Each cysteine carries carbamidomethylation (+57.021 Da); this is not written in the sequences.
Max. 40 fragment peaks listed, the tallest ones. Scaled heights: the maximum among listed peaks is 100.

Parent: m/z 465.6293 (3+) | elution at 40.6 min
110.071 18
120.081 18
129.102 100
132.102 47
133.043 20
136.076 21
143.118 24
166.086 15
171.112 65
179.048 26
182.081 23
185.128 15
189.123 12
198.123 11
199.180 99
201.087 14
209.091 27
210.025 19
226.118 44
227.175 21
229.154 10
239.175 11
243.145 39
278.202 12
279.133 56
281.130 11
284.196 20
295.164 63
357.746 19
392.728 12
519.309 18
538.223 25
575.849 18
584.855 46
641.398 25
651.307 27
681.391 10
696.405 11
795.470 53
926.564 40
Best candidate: LINKPDGKKVAVL
Conf.: 0.90
Modified residues: none
Molecular formula: C64H115N17O17
Calculated mass: 1393.8657 Da
Error: +0.3 ppm
Intensity explained: 30%
Bond coverage: 5 of 12
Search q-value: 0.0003
Protein: Atlastin-1 (ATL1, Q8WXF7)
Protein positions: 131-143
Taxon: Homo sapiens
Measured neutral mass: 1393.866 Da
Residues the ladder does not order: N3-K4, P5-D6, G7-V12
Peak annotations:
a2 199.180
y1 132.102
y11²⁺ 584.855
y9 926.564
y12²⁺ 641.398
b2 227.175
y3-H2O 284.196
y7²⁺ 357.746
y11-H2O²⁺ 575.849
b6 681.391

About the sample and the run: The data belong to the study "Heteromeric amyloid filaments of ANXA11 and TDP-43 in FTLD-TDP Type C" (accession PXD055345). Taxonomy: Homo sapiens. Recorded for this sample: material: prefrontal cortex, sarkosyl-insoluble filament extract; clinical group: FTLD-TDP type C; extract: sarkosyl-insoluble, chymotrypsin digest; fraction: 1. The digesting enzyme was chymotrypsin. Measured on Q Exactive Plus (HCD).